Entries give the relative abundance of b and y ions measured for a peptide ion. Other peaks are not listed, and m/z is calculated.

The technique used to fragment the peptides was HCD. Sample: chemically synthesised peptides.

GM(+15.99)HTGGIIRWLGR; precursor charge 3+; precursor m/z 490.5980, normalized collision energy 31
175.119 11 y1
205.064 5 b2
342.123 3 b3
345.224 3 y3
485.801 6 y8^2
514.312 49 y9^2
531.304 6 y4
564.835 100 y10^2
633.365 72 y11^2

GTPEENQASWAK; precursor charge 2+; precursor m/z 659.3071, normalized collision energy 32
147.113 13 y1
159.076 7 b2
218.150 16 y2
256.129 1 b3
385.172 1 b4
402.704 1 y7^2
404.229 12 y3
491.261 18 y4
514.214 1 b5
531.746 1 y9^2
562.298 16 y5
580.273 100 y10^2
630.796 1 y11^2
690.357 8 y6
756.316 5 b7
804.400 18 y7
827.353 1 b8
914.385 2 b9
933.442 36 y8
1062.485 26 y9
1159.538 15 y10

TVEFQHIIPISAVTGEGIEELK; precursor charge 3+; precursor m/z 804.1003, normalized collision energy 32
147.113 9 y1
201.123 26 b2
260.197 11 y2
330.166 6 b3
371.680 2 b6^2
389.239 9 y3
428.222 6 b7^2
484.764 7 b8^2
488.253 3 y9^2
518.282 18 y4
533.290 18 b9^2
589.832 2 b10^2
605.293 4 b5
631.366 6 y5
633.348 5 b11^2
668.867 5 b12^2
688.388 32 y6
721.891 4 y14^2
742.352 21 b6
768.925 3 b14^2
817.430 14 y7
855.436 47 b7
874.452 72 y8
968.520 100 b8
975.499 96 y9
1065.573 3 b9
1074.568 22 y10
1145.605 7 y11
1178.657 10 b10
1232.637 23 y12
1265.689 3 b11
1336.726 13 b12
1345.721 2 y13
1435.794 3 b13
1442.774 7 y14

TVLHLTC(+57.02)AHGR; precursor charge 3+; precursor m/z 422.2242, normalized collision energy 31
175.119 13 y1
185.103 12 y3^2
201.123 57 b2
220.622 2 y4^2
232.140 25 y2
300.637 11 y5^2
351.161 18 y6^2
369.199 35 y3
407.703 30 y7^2
440.236 29 y4
451.266 4 b4
476.233 100 y8^2
532.775 42 y9^2
564.350 3 b5
582.309 8 y10^2
600.267 35 y5
701.315 95 y6
814.399 86 y7
951.458 3 y8

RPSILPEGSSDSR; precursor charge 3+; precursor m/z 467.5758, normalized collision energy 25
175.119 1 y1
262.151 13 y2
284.184 3 b5^2
332.711 7 b6^2
377.178 3 y3
397.232 1 b7^2
417.683 67 y8^2
454.277 40 b4
464.210 12 y4
551.242 6 y5
567.361 100 b5
608.263 45 y6
737.306 15 y7
793.457 3 b7
834.359 27 y8
850.478 3 b8

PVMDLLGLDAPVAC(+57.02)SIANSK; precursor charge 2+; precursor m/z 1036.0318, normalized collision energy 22
147.113 3 y1
197.128 14 b2
234.145 13 y2
328.169 13 b3
348.188 18 y3
419.225 30 y4
443.196 39 b4
532.309 7 y5
556.280 59 b5
619.341 14 y6
669.364 90 b6
726.385 34 b7
758.395 2 y15^2
779.372 18 y7
839.470 50 b8
850.409 24 y8
937.971 10 y18^2
949.477 2 y9
954.496 50 b9
1025.534 52 b10
1046.530 100 y10
1117.567 49 y11
1221.655 11 b12
1232.594 76 y12
1292.692 5 b13
1345.678 20 y13
1402.699 83 y14
1452.723 4 b14
1515.784 22 y15
1628.868 4 y16
1652.839 3 b16
1723.876 3 b17
1743.895 3 y17
1837.919 2 b18

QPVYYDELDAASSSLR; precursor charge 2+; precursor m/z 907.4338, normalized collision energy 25
175.119 15 y1
226.119 7 b2
325.187 16 b3
375.235 11 y3
462.267 15 y4
488.250 7 b4
549.299 34 y5
620.336 27 y6
691.373 36 y7
745.344 21 y13^2
806.400 73 y8
843.404 10 y15^2
919.484 46 y9
1048.527 41 y10
1163.554 100 y11
1326.617 71 y12
1352.600 5 b12
1489.681 35 y13
1588.749 15 y14

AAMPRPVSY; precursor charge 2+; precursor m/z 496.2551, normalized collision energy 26
143.081 8 b2
182.081 11 y1
269.113 10 y2
274.122 5 b3
359.698 12 y6^2
371.175 1 b4
405.718 1 b8^2
425.218 20 y7^2
460.737 1 y8^2
465.234 2 y4
527.276 2 b5
621.336 2 y5
624.329 1 b6
718.388 100 y6
723.397 10 b7
810.429 9 b8
849.429 16 y7
920.466 2 y8

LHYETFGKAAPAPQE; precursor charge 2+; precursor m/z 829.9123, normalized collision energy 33
148.060 1 y1
251.150 100 b2
276.119 9 y2
373.172 99 y3
414.214 32 b3
444.209 7 y4
524.267 1 b9^2
541.262 25 y5
543.256 8 b4
559.785 2 b10^2
608.311 3 b11^2
612.299 10 y6
643.830 3 b12^2
644.304 6 b5
683.336 2 y7
756.386 2 b14^2
773.370 12 y14^2
791.372 7 b6
811.431 3 y8
848.394 4 b7
976.489 5 b8
1015.521 5 y10
1047.526 7 b9
1116.568 7 y11
1118.563 14 b10
1215.616 2 b11
1245.611 7 y12
1286.653 12 b12
1408.674 13 y13

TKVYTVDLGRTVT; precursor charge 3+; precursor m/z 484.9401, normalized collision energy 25
120.066 33 y1
219.134 1 y2
230.150 15 b2
297.168 5 b5^2
320.182 1 y3
323.698 25 y6^2
329.218 8 b3
346.703 4 b6^2
381.211 8 y7^2
404.216 20 b7^2
430.745 2 y8^2
460.758 1 b8^2
476.283 4 y4
481.269 1 y9^2
489.269 1 b9^2
492.282 9 b4
533.304 100 y5
567.319 3 b10^2
593.329 36 b5
617.843 19 b11^2
646.388 36 y6
667.377 20 b12^2
676.383 1 y12^2
692.398 12 b6
761.415 64 y7
807.425 32 b7
860.484 2 y8
920.509 1 b8
961.531 1 y9
977.530 1 b9
1234.679 1 b11

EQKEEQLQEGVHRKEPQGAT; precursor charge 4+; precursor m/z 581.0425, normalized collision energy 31
120.066 36 y1
191.103 4 y2
248.124 1 y3
258.108 9 b2
386.203 1 b3
386.677 5 b6^2
443.219 2 b7^2
443.741 2 y8^2
473.235 17 y5
479.232 10 b12^3
479.580 5 y13^3
512.270 5 y9^2
515.246 8 b4
517.274 7 y14^3
561.804 4 y10^2
590.315 40 y11^2
649.329 7 b16^3
654.836 94 y12^2
688.687 16 y18^3
692.015 2 b17^3
718.344 2 b12^2
718.866 100 y13^2
730.373 2 y7
731.373 2 y19^3
734.701 7 b19^3
772.347 10 b6
775.408 51 y14^2
839.437 5 y15^2
885.431 3 b7
968.480 2 y17^2
973.490 2 b16^2
1023.533 2 y9

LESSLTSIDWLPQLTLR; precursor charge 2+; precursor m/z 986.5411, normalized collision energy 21
288.203 4 y2
389.251 10 y3
502.335 5 y4
530.282 9 b5
631.330 7 b6
727.446 100 y6
831.446 7 b8
840.530 21 y7
946.473 12 b9
1026.609 16 y8
1132.552 7 b10
1141.636 36 y9
1245.636 18 b11
1254.720 13 y10
1341.753 13 y11
1442.800 17 y12

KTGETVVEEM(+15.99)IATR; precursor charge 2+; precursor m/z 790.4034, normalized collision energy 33
175.119 85 y1
230.150 51 b2
276.167 21 y2
287.171 12 b3
347.204 34 y3
416.214 46 b4
460.288 27 y4
517.262 25 b5
607.323 20 y5
616.330 49 b6
715.398 36 b7
736.366 45 y6
844.441 14 b8
865.408 81 y7
964.477 100 y8
973.484 14 b9
1063.545 40 y9
1120.519 6 b10
1164.593 41 y10
1293.635 6 y11
1350.657 42 y12
1451.705 28 y13

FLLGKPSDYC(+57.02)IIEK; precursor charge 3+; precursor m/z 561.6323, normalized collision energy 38
147.113 31 y1
261.160 56 b2
276.155 34 y2
374.244 1 b3
389.239 31 y3
431.265 1 b4
502.324 18 y4
559.360 1 b5
562.768 40 y9^2
591.287 1 b10^2
626.816 10 y10^2
655.326 5 y11^2
662.354 17 y5
711.869 7 y12^2
768.411 1 y13^2
825.417 19 y6
858.472 2 b8
940.444 11 y7
1021.535 1 b9
1027.476 25 y8
1124.529 100 y9
1181.566 1 b10
1252.624 1 y10
1309.646 3 y11